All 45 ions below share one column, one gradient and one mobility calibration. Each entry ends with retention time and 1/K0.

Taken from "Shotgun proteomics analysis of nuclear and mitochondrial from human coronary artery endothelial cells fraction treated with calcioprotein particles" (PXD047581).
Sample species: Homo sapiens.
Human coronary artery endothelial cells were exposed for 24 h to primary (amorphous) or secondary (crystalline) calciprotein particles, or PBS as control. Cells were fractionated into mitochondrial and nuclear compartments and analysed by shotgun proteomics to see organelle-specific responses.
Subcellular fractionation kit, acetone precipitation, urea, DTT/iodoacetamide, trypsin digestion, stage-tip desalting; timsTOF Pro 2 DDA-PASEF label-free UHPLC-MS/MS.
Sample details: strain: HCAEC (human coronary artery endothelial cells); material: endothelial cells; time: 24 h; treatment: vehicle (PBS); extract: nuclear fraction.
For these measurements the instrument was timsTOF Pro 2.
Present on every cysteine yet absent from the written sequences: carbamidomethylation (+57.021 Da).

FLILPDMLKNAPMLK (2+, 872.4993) RT 49.6 min; 1/K0 = 1.207
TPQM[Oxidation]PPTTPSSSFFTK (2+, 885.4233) RT 26.6 min; 1/K0 = 1.088
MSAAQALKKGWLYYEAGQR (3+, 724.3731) RT 31.0 min; 1/K0 = 0.934
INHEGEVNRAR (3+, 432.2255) RT 7.1 min; 1/K0 = 0.762
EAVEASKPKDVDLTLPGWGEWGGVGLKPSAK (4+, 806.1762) RT 41.3 min; 1/K0 = 1.062
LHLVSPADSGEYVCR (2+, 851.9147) RT 23.8 min; 1/K0 = 1.071
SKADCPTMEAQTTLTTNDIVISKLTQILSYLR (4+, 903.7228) RT 53.2 min; 1/K0 = 1.076
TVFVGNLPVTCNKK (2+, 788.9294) RT 23.9 min; 1/K0 = 1.090
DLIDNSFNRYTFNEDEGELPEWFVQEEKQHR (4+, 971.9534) RT 45.7 min; 1/K0 = 1.088
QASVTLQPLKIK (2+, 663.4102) RT 24.3 min; 1/K0 = 1.038
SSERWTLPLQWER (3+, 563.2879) RT 37.8 min; 1/K0 = 0.791
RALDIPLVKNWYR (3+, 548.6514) RT 34.9 min; 1/K0 = 0.869
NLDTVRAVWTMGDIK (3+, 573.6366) RT 23.5 min; 1/K0 = 0.806
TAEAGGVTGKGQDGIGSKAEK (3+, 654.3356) RT 8.4 min; 1/K0 = 0.981
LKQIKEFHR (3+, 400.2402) RT 8.1 min; 1/K0 = 0.718
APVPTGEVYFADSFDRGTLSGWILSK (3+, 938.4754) RT 49.9 min; 1/K0 = 1.026
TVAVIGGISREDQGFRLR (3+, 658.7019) RT 29.1 min; 1/K0 = 0.927
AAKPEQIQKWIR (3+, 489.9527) RT 16.2 min; 1/K0 = 0.818
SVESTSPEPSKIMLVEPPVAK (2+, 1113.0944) RT 32.9 min; 1/K0 = 1.259
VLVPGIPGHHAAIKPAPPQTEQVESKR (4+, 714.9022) RT 21.0 min; 1/K0 = 1.017
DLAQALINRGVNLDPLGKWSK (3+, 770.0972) RT 46.2 min; 1/K0 = 1.015
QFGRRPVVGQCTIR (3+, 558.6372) RT 12.1 min; 1/K0 = 0.844
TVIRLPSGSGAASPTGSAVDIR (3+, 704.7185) RT 29.2 min; 1/K0 = 0.895
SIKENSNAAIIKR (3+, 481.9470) RT 8.9 min; 1/K0 = 0.772
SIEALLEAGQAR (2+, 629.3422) RT 32.7 min; 1/K0 = 0.982
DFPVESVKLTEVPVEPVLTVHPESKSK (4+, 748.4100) RT 42.4 min; 1/K0 = 1.023
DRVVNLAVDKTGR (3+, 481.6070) RT 13.2 min; 1/K0 = 0.812
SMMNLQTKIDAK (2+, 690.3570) RT 19.6 min; 1/K0 = 0.993
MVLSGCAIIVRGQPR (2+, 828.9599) RT 26.3 min; 1/K0 = 1.146
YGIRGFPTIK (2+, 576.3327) RT 25.4 min; 1/K0 = 0.912
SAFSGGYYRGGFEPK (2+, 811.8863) RT 20.8 min; 1/K0 = 1.100
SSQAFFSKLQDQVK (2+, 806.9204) RT 26.7 min; 1/K0 = 1.119
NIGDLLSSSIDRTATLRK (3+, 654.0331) RT 35.6 min; 1/K0 = 0.920
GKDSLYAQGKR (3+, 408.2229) RT 7.3 min; 1/K0 = 0.760
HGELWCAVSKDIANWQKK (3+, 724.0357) RT 33.0 min; 1/K0 = 0.963
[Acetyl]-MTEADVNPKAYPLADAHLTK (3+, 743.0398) RT 34.2 min; 1/K0 = 1.029
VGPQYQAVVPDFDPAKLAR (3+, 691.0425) RT 40.3 min; 1/K0 = 0.971
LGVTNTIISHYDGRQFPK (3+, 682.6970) RT 28.0 min; 1/K0 = 0.922
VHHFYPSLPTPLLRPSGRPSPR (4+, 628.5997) RT 26.4 min; 1/K0 = 0.931
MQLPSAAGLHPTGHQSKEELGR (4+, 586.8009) RT 18.7 min; 1/K0 = 0.905
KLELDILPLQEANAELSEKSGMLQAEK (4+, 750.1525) RT 45.6 min; 1/K0 = 1.011
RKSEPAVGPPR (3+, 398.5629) RT 7.7 min; 1/K0 = 0.772
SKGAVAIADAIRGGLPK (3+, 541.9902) RT 28.0 min; 1/K0 = 0.883
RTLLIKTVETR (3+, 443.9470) RT 13.2 min; 1/K0 = 0.793
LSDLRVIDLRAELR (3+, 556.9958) RT 34.2 min; 1/K0 = 0.832